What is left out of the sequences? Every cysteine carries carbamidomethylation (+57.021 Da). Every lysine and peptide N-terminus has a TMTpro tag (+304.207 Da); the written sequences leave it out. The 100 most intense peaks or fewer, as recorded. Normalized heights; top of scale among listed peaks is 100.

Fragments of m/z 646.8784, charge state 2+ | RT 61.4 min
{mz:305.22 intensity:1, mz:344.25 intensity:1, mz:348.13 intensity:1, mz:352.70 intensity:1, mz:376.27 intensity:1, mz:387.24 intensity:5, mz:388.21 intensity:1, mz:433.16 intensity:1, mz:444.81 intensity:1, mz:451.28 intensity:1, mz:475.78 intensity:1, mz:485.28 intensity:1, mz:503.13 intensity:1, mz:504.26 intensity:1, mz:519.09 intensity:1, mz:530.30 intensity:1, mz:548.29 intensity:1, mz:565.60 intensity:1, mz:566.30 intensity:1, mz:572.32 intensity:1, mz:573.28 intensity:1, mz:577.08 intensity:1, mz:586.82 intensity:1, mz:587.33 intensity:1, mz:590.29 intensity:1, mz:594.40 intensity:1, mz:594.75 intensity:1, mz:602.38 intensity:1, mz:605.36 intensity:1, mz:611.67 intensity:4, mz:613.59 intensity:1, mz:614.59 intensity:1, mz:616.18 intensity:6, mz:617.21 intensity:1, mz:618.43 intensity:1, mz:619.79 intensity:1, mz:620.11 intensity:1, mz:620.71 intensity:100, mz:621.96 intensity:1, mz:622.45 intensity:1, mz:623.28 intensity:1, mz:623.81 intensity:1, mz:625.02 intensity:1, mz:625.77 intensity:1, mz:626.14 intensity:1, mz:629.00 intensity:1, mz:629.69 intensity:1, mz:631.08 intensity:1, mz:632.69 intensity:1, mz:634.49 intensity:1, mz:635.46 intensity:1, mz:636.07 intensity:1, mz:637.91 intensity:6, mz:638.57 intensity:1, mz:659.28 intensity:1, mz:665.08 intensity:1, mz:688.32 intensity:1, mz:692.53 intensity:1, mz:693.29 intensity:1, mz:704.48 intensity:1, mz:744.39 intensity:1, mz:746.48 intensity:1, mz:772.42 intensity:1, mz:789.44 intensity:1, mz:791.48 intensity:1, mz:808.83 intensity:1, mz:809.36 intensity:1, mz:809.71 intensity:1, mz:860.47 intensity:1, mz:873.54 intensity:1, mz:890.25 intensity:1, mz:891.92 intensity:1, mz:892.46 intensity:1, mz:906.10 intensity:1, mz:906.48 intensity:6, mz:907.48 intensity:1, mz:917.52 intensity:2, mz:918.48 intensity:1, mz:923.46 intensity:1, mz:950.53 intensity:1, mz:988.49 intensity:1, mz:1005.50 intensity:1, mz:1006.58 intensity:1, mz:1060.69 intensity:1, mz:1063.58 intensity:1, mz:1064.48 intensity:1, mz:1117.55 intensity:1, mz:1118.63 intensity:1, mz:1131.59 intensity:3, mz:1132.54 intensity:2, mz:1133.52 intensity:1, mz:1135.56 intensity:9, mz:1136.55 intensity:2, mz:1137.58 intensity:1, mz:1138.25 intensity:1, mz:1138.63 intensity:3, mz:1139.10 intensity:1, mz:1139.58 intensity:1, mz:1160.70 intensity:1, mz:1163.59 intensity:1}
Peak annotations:
y3 387.24
y9 917.52
b7 906.48
precursor-H2O^2 637.91
y3+i 388.21
b7+i 907.48
y9+i 918.48
Match: AGATVSDVLR (prob. 90%)
Mods: only the fixed ones
Elemental formula: C49[13C]7H98N14[15N]2O18
Precursor error: +0.1 ppm
Matched intensity: 11%
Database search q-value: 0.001
Source protein: Ferritin-like domain-containing protein (KY5_6707c, A0A291QJV9)
Taxon: Streptomyces formicae
Observed mass: 1291.742 Da

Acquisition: Taxonomy: Streptomyces formicae. Sample conditions: material: whole-cell biomass; medium: SFM agar; time: 5 days growth. Proteins were cut into peptides with trypsin. Recorded with CID fragmentation (instrument: Orbitrap Eclipse). Expect fragment mass errors of up to 0.5 m/z.